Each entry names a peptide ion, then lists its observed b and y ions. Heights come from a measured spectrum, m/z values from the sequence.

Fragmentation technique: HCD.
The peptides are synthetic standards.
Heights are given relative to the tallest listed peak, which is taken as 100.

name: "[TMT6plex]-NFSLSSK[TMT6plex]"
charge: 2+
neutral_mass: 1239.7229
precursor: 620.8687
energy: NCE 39
ms2:
  - [344.21, 100, "b1+"]
  - [376.28, 64, "y1+"]
  - [463.31, 64, "y2+"]
  - [491.28, 57, "b2+"]
  - [550.34, 93, "y3+"]
  - [578.31, 71, "b3+"]
  - [663.42, 57, "y4+"]
  - [691.40, 29, "b4+"]
  - [750.46, 71, "y5+"]
  - [778.43, 29, "b5+"]
  - [865.46, 14, "b6+"]
  - [897.52, 50, "y6+"]

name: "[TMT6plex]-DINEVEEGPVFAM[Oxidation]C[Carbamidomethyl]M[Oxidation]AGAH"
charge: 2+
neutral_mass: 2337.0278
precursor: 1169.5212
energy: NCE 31
ms2:
  - [156.08, 100, "y1+"]
  - [227.11, 20, "y2+"]
  - [284.14, 38, "y3+"]
  - [345.20, 30, "b1+"]
  - [355.17, 25, "y4+"]
  - [458.28, 23, "b2+"]
  - [502.21, 7, "y5+"]
  - [572.32, 19, "b3+"]
  - [662.24, 15, "y6+"]
  - [701.37, 57, "b4+"]
  - [800.44, 65, "b5+"]
  - [809.27, 10, "y7+"]
  - [880.31, 16, "y8+"]
  - [929.48, 54, "b6+"]
  - [1027.38, 15, "y9+"]
  - [1058.52, 70, "b7+"]
  - [1115.54, 48, "b8+"]
  - [1126.45, 3, "y10+"]
  - [1212.59, 6, "b9+"]
  - [1223.50, 5, "y11+"]
  - [1280.52, 14, "y12+"]
  - [1311.66, 50, "b10+"]
  - [1409.56, 4, "y13+"]
  - [1458.73, 28, "b11+"]
  - [1529.77, 18, "b12+"]
  - [1538.61, 5, "y14+"]
  - [1676.80, 5, "b13+"]

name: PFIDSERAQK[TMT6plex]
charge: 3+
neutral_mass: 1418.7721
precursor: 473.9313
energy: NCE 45
ms2:
  - [245.13, 37, "b2+"]
  - [366.24, 31, "y4++"]
  - [376.28, 100, "y1+"]
  - [473.24, 7, "b4+"]
  - [474.28, 55, "y6++"]
  - [504.33, 41, "y2+"]
  - [531.79, 19, "y7++"]
  - [575.37, 56, "y3+"]
  - [588.33, 14, "y8++"]
  - [661.87, 14, "y9++"]

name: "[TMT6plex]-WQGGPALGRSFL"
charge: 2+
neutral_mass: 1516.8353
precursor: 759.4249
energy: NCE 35
ms2:
  - [132.10, 3, "y1+"]
  - [279.17, 19, "y2+"]
  - [366.20, 3, "y3+"]
  - [416.25, 100, "b1+"]
  - [522.30, 5, "y4+"]
  - [544.31, 68, "b2+"]
  - [576.83, 86, "b9++"]
  - [579.32, 31, "y5+"]
  - [601.33, 27, "b3+"]
  - [620.34, 24, "b10++"]
  - [658.35, 54, "b4+"]
  - [692.41, 12, "y6+"]
  - [693.88, 32, "b11++"]
  - [755.40, 5, "b5+"]
  - [826.44, 95, "b6+"]
  - [860.50, 27, "y8+"]
  - [917.52, 22, "y9+"]
  - [939.52, 56, "b7+"]
  - [974.54, 81, "y10+"]
  - [996.55, 24, "b8+"]
  - [1102.60, 90, "y11+"]

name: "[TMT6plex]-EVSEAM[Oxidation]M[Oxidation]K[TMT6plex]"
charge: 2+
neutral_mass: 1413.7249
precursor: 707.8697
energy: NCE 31
ms2:
  - [359.21, 100, "b1+"]
  - [376.28, 37, "y1+"]
  - [458.28, 87, "b2+"]
  - [523.31, 23, "y2+"]
  - [545.31, 37, "b3+"]
  - [670.35, 14, "y3+"]
  - [674.36, 83, "b4+"]
  - [741.38, 29, "y4+"]
  - [745.39, 40, "b5+"]
  - [870.43, 12, "y5+"]
  - [892.43, 18, "b6+"]
  - [957.46, 36, "y6+"]
  - [1039.46, 5, "b7+"]
  - [1056.53, 31, "y7+"]

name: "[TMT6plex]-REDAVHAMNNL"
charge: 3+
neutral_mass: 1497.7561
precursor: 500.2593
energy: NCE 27
ms2:
  - [132.10, 11, "y1+"]
  - [246.14, 17, "y2+"]
  - [315.67, 17, "b3++"]
  - [360.19, 8, "y3+"]
  - [400.73, 6, "b5++"]
  - [435.22, 3, "y8++"]
  - [469.26, 67, "b6++"]
  - [504.77, 100, "b7++"]
  - [570.30, 51, "b8++"]
  - [627.32, 83, "b9++"]
  - [630.34, 5, "b3+"]
  - [684.34, 67, "b10++"]
  - [800.45, 5, "b5+"]
  - [869.43, 3, "y8+"]

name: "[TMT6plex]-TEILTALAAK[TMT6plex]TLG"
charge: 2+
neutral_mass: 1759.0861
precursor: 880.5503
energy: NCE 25
ms2:
  - [331.22, 7, "b1+"]
  - [460.26, 17, "b2+"]
  - [573.34, 19, "b3+"]
  - [647.43, 10, "y4+"]
  - [686.43, 22, "b4+"]
  - [718.47, 18, "y5+"]
  - [735.97, 53, "b10++"]
  - [786.49, 41, "b11++"]
  - [787.48, 11, "b5+"]
  - [789.50, 19, "y6+"]
  - [843.03, 100, "b12++"]
  - [858.51, 33, "b6+"]
  - [902.59, 17, "y7+"]
  - [971.60, 15, "b7+"]
  - [973.62, 12, "y8+"]
  - [1042.63, 12, "b8+"]
  - [1074.67, 16, "y9+"]
  - [1113.67, 5, "b9+"]
  - [1187.76, 13, "y10+"]
  - [1300.84, 8, "y11+"]
  - [1429.88, 4, "y12+"]

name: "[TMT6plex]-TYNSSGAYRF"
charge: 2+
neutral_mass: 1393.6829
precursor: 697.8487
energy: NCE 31
ms2:
  - [166.09, 10, "y1+"]
  - [322.19, 5, "y2+"]
  - [331.22, 35, "b1+"]
  - [494.28, 15, "b2+"]
  - [608.32, 20, "b3+"]
  - [613.31, 10, "y5+"]
  - [615.31, 65, "b9++"]
  - [695.36, 20, "b4+"]
  - [700.34, 15, "y6+"]
  - [782.39, 20, "b5+"]
  - [787.37, 20, "y7+"]
  - [839.41, 40, "b6+"]
  - [901.42, 30, "y8+"]
  - [910.45, 100, "b7+"]
  - [1064.48, 50, "y9+"]
  - [1073.51, 40, "b8+"]

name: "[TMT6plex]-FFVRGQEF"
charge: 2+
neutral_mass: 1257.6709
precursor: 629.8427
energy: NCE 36
ms2:
  - [166.09, 44, "y1+"]
  - [295.13, 6, "y2+"]
  - [377.24, 56, "b1+"]
  - [390.24, 33, "b4++"]
  - [418.75, 11, "b5++"]
  - [482.78, 22, "b6++"]
  - [524.31, 100, "b2+"]
  - [547.30, 61, "b7++"]
  - [623.38, 94, "b3+"]
  - [636.31, 11, "y5+"]
  - [735.38, 28, "y6+"]
  - [836.50, 28, "b5+"]
  - [882.45, 89, "y7+"]

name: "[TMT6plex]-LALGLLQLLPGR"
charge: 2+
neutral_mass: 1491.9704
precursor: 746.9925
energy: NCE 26
ms2:
  - [175.12, 10, "y1+"]
  - [232.14, 3, "y2+"]
  - [329.19, 100, "y3+"]
  - [343.25, 68, "b1+"]
  - [414.29, 45, "b2+"]
  - [442.28, 27, "y4+"]
  - [527.38, 58, "b3+"]
  - [555.36, 12, "y5+"]
  - [584.40, 11, "b4+"]
  - [683.42, 16, "y6+"]
  - [697.48, 24, "b5+"]
  - [796.50, 18, "y7+"]
  - [810.57, 19, "b6+"]
  - [909.59, 11, "y8+"]
  - [938.62, 19, "b7+"]
  - [966.61, 53, "y9+"]
  - [1051.71, 28, "b8+"]
  - [1079.69, 29, "y10+"]
  - [1150.73, 60, "y11+"]
  - [1164.79, 81, "b9+"]

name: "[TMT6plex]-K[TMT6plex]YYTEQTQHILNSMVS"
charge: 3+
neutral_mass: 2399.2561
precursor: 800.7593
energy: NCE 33
ms2:
  - [106.05, 4, "y1+"]
  - [205.12, 7, "y2+"]
  - [457.28, 4, "b3++"]
  - [507.80, 4, "b4++"]
  - [572.33, 14, "b5++"]
  - [587.43, 5, "b1+"]
  - [636.36, 16, "b6++"]
  - [686.88, 20, "b7++"]
  - [750.91, 100, "b8++"]
  - [763.40, 4, "y7+"]
  - [819.44, 45, "b9++"]
  - [875.98, 14, "b10++"]
  - [932.52, 7, "b11++"]
  - [989.54, 5, "b12++"]
  - [1033.06, 5, "b13++"]

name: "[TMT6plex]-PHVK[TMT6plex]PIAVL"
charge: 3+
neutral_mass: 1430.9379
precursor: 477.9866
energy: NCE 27
ms2:
  - [132.10, 23, "y1+"]
  - [231.17, 12, "y2+"]
  - [232.64, 4, "b2++"]
  - [282.18, 15, "b3++"]
  - [460.81, 100, "b4++"]
  - [464.28, 9, "b2+"]
  - [509.33, 1, "b5++"]
  - [512.34, 9, "y5+"]
  - [563.35, 1, "b3+"]
  - [565.88, 17, "b6++"]
  - [601.39, 100, "b7++"]
  - [650.93, 33, "b8++"]
  - [869.60, 3, "y6+"]